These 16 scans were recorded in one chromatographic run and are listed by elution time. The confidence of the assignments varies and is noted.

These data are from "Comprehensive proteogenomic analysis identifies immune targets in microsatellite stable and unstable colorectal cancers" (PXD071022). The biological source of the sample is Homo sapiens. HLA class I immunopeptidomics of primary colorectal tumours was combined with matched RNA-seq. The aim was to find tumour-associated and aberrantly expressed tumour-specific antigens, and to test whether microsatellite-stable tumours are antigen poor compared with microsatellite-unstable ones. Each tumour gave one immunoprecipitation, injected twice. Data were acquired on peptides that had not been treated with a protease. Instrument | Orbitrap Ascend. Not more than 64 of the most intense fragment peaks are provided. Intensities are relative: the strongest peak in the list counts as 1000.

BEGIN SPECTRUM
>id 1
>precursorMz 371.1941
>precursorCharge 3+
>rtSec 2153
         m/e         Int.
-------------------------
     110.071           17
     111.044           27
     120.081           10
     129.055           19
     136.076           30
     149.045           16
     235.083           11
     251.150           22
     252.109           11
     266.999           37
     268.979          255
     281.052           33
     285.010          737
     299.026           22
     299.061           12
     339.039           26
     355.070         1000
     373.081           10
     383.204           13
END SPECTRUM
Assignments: imm. H (110.071)
Proposed sequence: RPSVLHNTGM
ID confidence: 60%
Close rivals: another sequence or form (40%)

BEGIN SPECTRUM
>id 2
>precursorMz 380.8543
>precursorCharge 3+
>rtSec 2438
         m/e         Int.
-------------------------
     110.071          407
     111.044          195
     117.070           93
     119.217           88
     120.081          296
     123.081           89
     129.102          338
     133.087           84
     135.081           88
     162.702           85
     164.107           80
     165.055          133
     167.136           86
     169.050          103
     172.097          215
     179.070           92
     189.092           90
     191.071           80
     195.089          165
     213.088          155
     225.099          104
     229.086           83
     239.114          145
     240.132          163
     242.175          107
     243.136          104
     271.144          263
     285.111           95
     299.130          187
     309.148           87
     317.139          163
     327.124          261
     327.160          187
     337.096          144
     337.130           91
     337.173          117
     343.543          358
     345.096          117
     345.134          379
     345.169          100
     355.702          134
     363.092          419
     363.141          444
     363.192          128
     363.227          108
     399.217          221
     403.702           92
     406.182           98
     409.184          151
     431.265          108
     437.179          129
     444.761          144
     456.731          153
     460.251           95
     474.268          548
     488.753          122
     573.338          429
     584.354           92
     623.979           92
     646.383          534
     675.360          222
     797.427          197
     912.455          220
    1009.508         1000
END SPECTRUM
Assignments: imm. H (110.071), y2-18 (243.136), y9(3+) (337.173), y6(2+) (355.702), y7(2+) (399.217), internal PDSH (437.179), y8(2+) (456.731), y4 (474.268), y5 (573.338), y7 (797.427), y8 (912.455), y9 (1009.508)
Proposed sequence: MPDSHVGREL
ID confidence: 99%

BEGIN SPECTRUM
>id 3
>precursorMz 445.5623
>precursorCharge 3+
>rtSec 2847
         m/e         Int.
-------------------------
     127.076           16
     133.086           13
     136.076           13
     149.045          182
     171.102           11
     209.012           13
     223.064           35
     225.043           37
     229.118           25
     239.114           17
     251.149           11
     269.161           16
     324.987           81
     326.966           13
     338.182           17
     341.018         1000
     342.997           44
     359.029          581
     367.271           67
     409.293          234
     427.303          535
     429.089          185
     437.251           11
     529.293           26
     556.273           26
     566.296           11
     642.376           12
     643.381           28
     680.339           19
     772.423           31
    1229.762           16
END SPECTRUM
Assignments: b2 (239.114), y2-18 (251.149), y2 (269.161), b3 (338.182), b4 (437.251), y5 (556.273), b5 (566.296), b6 (680.339)
Proposed sequence: THVVENVDATHI
ID confidence: 90%

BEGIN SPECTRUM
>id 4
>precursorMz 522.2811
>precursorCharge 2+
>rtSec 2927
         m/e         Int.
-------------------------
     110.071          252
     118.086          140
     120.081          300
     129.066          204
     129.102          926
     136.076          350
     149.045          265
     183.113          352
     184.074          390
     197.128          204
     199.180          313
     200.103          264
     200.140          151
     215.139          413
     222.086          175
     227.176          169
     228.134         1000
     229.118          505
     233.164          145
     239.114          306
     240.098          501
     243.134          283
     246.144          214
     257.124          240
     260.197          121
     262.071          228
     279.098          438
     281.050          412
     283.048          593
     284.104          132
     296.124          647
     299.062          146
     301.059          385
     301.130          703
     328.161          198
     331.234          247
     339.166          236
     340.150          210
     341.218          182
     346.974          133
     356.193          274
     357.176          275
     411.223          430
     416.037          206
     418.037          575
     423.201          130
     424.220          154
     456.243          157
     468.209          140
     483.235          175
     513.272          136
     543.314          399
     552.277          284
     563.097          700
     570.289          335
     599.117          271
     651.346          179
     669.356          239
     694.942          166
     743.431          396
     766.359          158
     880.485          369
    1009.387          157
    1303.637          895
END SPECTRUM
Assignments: imm. H (110.071), imm. Y (136.076), y2 (260.197), b2 (301.130), y3 (331.234), b4-18 (483.235), prec-18(2+) (513.272), y5 (543.314), y7 (743.431), b7-18 (766.359), y8 (880.485)
Proposed sequence: YHSIPDAKL
ID confidence: 99%

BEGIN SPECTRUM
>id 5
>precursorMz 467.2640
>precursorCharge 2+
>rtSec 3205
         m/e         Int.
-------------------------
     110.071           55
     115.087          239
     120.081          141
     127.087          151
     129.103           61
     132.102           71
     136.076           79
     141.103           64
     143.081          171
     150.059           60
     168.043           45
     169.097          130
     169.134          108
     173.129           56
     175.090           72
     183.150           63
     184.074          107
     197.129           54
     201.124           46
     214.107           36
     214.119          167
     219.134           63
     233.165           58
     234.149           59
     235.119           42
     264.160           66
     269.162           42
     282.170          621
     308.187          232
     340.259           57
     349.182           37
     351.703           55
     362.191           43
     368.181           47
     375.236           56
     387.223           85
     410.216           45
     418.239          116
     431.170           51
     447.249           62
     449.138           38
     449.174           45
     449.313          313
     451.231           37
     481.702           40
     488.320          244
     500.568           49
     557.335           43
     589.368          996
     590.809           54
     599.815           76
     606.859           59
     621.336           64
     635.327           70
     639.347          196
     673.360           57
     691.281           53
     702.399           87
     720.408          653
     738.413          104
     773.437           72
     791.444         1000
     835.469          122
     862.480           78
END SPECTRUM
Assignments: a2 (115.087), b2 (143.081), y2-18 (201.124), b3 (214.119), y2 (219.134), y6-18(2+) (351.703), y3 (375.236), y7-18(2+) (387.223), y4 (488.320), y5 (589.368), y6-18 (702.399), y6 (720.408), y7-18 (773.437), y7 (791.444), y8 (862.480)
Proposed sequence: AAAMTLRTV
ID confidence: 99%

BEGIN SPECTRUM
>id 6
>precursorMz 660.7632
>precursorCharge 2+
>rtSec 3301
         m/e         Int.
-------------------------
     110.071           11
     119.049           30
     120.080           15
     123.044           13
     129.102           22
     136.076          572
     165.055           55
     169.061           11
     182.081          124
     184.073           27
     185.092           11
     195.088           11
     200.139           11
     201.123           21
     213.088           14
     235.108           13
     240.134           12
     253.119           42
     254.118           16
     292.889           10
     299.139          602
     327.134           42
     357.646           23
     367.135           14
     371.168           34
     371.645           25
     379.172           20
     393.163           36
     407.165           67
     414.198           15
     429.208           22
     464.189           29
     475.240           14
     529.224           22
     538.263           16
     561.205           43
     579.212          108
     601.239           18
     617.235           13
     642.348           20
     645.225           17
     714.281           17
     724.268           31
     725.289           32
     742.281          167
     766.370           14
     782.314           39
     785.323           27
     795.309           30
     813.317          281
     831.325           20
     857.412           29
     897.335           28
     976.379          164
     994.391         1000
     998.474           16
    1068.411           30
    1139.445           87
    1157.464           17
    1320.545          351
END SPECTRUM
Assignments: imm. H (110.071), imm. Y (136.076), y1 (182.081), internal PD-28 (185.092), internal GH (195.088), internal PD (213.088), y2-18 (235.108), y2 (253.119), a2 (299.139), b2 (327.134), internal DGHG (367.135), internal PDGH (407.165), internal PDGHG (464.189), internal PDGHGD (579.212), y6 (725.289), y7 (782.314), y8 (897.335), y9-18 (976.379), y9 (994.391), b9 (1068.411), b10 (1139.445), y10 (1157.464)
Proposed sequence: YYPDGHGDYAY
ID confidence: 99%

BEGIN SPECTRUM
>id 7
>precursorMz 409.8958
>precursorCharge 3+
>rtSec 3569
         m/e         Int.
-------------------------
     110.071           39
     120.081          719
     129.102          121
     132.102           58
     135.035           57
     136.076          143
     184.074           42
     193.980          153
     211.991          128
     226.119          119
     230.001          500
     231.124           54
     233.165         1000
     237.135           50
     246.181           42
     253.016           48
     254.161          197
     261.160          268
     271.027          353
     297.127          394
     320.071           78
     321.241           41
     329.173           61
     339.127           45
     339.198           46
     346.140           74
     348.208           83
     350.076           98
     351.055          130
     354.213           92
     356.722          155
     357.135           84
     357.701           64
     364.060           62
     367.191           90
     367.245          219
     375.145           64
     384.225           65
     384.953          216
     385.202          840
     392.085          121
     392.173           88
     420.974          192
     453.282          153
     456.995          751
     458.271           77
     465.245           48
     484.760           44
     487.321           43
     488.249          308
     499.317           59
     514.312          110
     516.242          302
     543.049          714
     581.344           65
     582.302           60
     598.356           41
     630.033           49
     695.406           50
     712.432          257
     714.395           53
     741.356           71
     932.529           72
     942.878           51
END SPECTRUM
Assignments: y1 (132.102), b2-17 (237.135), b2 (254.161), y6-17(2+) (348.208), internal PQK (354.213), y6(2+) (356.722), b3-18 (367.191), b3 (385.202), internal PQKV (453.282), b8(2+) (484.760), y4 (487.321), a4 (488.249), b4 (516.242), internal PQKVQ (581.344), y5-17 (598.356), y6-17 (695.406), y6 (712.432), b6 (741.356)
Proposed sequence: RPMMPQKVQL
ID confidence: 99%

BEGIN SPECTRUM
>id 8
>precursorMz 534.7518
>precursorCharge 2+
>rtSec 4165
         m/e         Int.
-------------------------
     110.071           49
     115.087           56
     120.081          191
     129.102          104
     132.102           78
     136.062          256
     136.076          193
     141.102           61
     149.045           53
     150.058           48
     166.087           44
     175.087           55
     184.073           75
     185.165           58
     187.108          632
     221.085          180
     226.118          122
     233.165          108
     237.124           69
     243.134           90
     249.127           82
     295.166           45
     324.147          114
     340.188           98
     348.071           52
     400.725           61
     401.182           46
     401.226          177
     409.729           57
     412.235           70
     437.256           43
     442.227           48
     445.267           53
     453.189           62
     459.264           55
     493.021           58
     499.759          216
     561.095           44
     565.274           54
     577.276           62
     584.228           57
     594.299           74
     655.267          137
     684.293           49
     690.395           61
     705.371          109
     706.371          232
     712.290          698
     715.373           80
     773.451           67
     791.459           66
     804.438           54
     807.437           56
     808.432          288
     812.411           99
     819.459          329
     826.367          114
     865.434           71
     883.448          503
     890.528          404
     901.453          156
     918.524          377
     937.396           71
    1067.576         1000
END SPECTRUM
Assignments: imm. H (110.071), y1 (132.102), y2-17 (243.134), b2 (324.147), y3-17 (340.188), b3 (453.189), b4 (584.228), b5 (655.267), a6 (684.293), b6 (712.290), b8 (937.396)
Proposed sequence: WHEMAGPQL
ID confidence: 99%

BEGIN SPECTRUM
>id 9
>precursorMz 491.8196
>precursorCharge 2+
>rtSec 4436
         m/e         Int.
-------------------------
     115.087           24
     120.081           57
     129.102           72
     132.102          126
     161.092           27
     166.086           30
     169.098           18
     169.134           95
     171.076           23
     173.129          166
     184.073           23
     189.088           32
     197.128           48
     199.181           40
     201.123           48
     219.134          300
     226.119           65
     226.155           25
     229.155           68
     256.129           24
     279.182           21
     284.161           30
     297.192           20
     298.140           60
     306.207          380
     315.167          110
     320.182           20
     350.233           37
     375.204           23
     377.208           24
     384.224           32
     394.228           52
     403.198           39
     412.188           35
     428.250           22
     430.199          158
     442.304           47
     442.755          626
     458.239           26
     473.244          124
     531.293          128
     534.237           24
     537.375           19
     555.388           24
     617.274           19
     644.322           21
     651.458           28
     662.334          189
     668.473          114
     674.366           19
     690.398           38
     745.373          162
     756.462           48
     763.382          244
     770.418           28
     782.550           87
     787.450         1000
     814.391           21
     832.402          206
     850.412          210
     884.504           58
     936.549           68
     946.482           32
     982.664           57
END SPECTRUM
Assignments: a2 (199.181), y3-17 (298.140), y3 (315.167), y4 (428.250), b4 (442.304), b5-18 (537.375), b5 (555.388), b6 (668.473), y7 (756.462)
Proposed sequence: ILKSILPQA
ID confidence: 90%
Likely interfering peptide: KPASFMTSI [z=2] - y1 (132.102), y2 (219.134), b2 (226.155), b3 (297.192), y3 (320.182), b4 (384.224), b5 (531.293), b6 (662.334), b7 (763.382), b8 (850.412)

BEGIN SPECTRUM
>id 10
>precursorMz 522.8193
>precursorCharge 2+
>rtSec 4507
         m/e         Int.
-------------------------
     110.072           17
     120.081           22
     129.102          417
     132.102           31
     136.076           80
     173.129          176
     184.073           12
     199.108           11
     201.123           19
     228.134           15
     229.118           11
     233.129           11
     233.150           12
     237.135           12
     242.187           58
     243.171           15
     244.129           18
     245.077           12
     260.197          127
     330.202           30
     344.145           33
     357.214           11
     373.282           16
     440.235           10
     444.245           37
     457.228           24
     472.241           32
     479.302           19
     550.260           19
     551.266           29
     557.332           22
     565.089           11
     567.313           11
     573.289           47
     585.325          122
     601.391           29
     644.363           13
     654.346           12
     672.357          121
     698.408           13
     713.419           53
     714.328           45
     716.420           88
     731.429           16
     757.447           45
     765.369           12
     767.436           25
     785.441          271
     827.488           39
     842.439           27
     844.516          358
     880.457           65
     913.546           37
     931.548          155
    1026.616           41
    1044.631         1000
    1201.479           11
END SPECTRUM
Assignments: y1 (132.102), a2 (173.129), b2 (201.123), y2-18 (242.187), y2-17 (243.171), y2 (260.197), internal DEV (344.145), internal LKD (357.214), y3 (373.282), b4 (444.245), internal DEVL (457.228), internal KDEV (472.241), y8(2+) (479.302), b5 (573.289), y5 (601.391), a6 (644.363), b6-18 (654.346), b6 (672.357), y6-18 (698.408), y6 (716.420), a7 (757.447), b7-18 (767.436), b7 (785.441), y7-17 (827.488), y7 (844.516), prec (1044.631)
Proposed sequence: SLKDEVLKI
ID confidence: 99%

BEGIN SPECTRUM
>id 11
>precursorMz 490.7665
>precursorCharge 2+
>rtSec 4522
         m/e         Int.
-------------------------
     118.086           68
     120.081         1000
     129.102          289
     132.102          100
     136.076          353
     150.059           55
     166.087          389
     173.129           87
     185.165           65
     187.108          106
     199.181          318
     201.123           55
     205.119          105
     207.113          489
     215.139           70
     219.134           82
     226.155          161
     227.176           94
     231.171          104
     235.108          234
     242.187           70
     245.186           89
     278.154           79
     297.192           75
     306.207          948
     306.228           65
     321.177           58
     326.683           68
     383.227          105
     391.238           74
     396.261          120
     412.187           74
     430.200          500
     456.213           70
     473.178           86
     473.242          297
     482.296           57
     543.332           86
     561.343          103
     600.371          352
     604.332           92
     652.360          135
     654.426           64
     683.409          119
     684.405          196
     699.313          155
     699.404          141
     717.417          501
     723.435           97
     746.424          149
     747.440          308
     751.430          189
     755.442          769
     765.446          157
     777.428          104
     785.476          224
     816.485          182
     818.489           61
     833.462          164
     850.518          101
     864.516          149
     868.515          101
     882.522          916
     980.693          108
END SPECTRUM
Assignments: imm. F (120.081), y1 (150.059), a2 (207.113), b2 (235.108), y2 (278.154), y3 (391.238), y5 (561.343), y7 (746.424), y8 (833.462)
Proposed sequence: FSNAGILKM
ID confidence: 99%

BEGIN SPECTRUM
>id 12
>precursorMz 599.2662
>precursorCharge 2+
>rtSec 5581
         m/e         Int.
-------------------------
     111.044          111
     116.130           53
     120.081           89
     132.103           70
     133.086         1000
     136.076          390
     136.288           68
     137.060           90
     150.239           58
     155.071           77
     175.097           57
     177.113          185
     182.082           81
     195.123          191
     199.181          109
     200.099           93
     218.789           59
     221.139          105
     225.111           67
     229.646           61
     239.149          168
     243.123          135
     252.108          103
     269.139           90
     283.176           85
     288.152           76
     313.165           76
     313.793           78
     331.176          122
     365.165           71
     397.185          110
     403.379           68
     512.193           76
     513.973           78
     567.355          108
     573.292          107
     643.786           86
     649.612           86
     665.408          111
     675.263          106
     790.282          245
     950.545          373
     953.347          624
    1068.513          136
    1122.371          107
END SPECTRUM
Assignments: y1 (132.103), imm. Y (136.076), b2 (252.108), b4 (512.193), b5 (675.263), b6 (790.282), b7 (953.347)
Proposed sequence: NHEMYDYLL
ID confidence: 99%

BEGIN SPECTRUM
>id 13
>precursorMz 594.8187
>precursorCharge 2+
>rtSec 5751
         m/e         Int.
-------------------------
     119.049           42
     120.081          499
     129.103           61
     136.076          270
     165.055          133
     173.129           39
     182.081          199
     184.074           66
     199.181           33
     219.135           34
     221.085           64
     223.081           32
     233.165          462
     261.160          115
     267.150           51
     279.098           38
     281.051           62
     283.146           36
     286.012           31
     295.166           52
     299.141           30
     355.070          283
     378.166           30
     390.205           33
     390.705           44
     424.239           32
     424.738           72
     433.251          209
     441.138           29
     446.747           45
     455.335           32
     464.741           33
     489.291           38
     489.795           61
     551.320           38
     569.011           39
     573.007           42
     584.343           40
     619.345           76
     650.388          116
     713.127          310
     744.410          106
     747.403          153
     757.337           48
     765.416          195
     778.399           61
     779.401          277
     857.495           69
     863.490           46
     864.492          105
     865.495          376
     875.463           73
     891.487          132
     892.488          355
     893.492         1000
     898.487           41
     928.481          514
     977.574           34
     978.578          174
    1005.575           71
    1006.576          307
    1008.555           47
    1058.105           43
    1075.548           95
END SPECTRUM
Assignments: imm. F (120.081), imm. Y (136.076), y1 (182.081), a2 (233.165), b2 (261.160), internal YDV (378.166), y7(2+) (464.741), y4 (551.320), y5 (650.388), y6-18 (747.403), y6 (765.416), y7 (928.481), y8 (1075.548)
Proposed sequence: LFYDVKLQY
ID confidence: 98%

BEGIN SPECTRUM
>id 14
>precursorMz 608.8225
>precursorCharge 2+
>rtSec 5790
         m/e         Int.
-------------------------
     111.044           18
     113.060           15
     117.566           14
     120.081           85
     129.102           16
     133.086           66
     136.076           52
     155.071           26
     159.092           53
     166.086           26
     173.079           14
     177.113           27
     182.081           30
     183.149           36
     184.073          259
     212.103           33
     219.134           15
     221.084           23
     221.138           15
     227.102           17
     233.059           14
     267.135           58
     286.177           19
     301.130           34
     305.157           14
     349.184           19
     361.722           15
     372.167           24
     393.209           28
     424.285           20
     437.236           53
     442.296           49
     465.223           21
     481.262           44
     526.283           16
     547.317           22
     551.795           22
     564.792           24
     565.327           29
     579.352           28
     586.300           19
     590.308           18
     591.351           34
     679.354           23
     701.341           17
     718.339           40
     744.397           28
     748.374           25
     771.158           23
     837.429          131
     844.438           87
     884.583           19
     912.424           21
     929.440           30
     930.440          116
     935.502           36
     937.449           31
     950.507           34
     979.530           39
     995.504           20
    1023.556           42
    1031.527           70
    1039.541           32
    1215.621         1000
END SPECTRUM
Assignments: imm. F (120.081), imm. Y (136.076), y1 (166.086), y2 (267.135), b2 (301.130), b3 (372.167), b10(2+) (526.283), b6 (679.354), b7-18 (748.374), b8 (837.429), b9 (950.507)
Proposed sequence: YHAPPLSAITF
ID confidence: 99%

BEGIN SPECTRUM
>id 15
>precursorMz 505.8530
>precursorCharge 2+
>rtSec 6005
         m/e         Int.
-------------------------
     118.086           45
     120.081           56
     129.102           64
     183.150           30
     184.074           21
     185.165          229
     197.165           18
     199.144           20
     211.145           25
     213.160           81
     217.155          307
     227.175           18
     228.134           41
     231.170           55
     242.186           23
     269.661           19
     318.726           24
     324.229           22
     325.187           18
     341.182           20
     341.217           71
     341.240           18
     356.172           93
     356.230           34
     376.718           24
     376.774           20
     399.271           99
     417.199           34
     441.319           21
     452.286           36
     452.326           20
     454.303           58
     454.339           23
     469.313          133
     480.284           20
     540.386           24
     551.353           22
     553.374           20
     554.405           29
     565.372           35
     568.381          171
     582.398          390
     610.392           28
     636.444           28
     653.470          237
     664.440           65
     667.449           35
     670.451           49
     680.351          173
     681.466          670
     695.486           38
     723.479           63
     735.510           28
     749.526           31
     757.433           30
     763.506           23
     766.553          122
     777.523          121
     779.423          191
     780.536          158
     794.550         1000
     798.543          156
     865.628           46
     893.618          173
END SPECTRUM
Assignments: y1 (118.086), a2 (185.165), y2-18 (199.144), b2 (213.160), y2 (217.155), internal LI (227.175), internal NL (228.134), internal IK (242.186), b3-17 (324.229), internal NLI (341.217), b6(2+) (341.240), internal IKN (356.230), internal NLIL (454.303), internal IKNL (469.313), a5 (540.386), b5-17 (551.353), b5 (568.381), a6 (653.470), b6-17 (664.440), y6 (670.451), b6 (681.466), a7 (766.553), b7-17 (777.523), b7 (794.550), y7 (798.543), a8 (865.628), b8 (893.618)
Proposed sequence: VIKNLILVV
ID confidence: 98%

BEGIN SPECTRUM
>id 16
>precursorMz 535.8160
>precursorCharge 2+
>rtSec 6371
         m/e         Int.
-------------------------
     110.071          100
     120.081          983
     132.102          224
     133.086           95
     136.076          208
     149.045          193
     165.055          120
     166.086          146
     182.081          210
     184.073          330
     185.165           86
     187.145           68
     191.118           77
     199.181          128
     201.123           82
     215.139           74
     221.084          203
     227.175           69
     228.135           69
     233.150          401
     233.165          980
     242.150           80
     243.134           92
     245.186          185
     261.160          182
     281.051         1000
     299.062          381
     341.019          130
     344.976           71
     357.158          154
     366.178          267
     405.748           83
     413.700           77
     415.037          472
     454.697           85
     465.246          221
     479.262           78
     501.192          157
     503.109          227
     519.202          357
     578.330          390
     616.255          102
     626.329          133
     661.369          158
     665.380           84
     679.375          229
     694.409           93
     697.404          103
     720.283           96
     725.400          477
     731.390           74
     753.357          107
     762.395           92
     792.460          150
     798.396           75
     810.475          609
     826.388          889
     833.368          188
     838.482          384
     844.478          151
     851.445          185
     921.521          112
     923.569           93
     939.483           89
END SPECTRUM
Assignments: imm. H (110.071), imm. F (120.081), y1 (132.102), y2-18 (215.139), y2 (233.150), a2 (233.165), b2 (261.160), internal VEH (366.178), internal VEHV (465.246), internal LVEH (479.262), b5 (626.329), a6 (697.404), b6 (725.400), y7-18 (792.460), y7 (810.475), b7 (838.482), b8-18 (921.521)
Proposed sequence: FLVEHVLTL
ID confidence: 98%
Likely interfering peptide: M[Oxidation]HSFPPLLL [z=2] - y2 (245.186), b4 (519.202), b5 (616.255), b7 (826.388), b8 (939.483)